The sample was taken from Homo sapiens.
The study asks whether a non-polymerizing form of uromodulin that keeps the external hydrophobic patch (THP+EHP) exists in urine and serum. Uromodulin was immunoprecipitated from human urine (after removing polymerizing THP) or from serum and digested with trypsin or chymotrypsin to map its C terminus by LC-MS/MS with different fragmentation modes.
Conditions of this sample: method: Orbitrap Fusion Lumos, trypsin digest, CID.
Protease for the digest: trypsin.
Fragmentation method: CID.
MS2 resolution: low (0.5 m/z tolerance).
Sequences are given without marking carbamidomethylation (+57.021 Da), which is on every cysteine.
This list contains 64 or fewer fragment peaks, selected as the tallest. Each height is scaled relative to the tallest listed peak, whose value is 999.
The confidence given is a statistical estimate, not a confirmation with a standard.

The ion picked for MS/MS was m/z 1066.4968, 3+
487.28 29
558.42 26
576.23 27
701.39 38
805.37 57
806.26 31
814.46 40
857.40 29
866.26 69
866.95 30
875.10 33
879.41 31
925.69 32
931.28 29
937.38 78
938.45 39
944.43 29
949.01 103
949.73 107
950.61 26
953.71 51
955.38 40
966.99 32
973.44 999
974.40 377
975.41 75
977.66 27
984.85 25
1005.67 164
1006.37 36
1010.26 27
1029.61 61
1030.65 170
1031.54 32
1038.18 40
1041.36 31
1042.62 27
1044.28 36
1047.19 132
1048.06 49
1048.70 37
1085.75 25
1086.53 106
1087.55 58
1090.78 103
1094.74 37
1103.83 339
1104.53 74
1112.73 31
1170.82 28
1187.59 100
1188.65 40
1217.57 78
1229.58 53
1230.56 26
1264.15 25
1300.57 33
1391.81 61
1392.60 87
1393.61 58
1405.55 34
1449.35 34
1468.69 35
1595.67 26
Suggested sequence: NFPPSQDASGDLYTTSSQ[Deamidated]LTLPATQCPDGK
ID confidence: tentative
Next best: NFPPSQDASGDLYTTSSQLTLPATQCPDGK via the M+1 peak (speculative)
Observed mass: 3196.469 Da
What each peak is (top candidate):
- 487.28: y9^2
- 576.23: y5
- 805.37: y7
- 806.26: y7 M+1
- 857.40: b8
- 944.43: b9
- 949.73: b18^2
- 973.44: y9
- 974.40: y9 M+1
- 1005.67: b19^2
- 1086.53: y10
- 1087.55: y10 M+1
- 1090.78: y20-17^2
- 1103.83: b21-18^2
- 1187.59: y11
- 1188.65: y11 M+1
- 1229.58: b12
- 1230.56: b12 M+1
- 1264.15: y24^2
- 1300.57: y12
- 1391.81: b26^2
- 1392.60: b13
- 1393.61: b13 M+1
- 1468.69: y28^2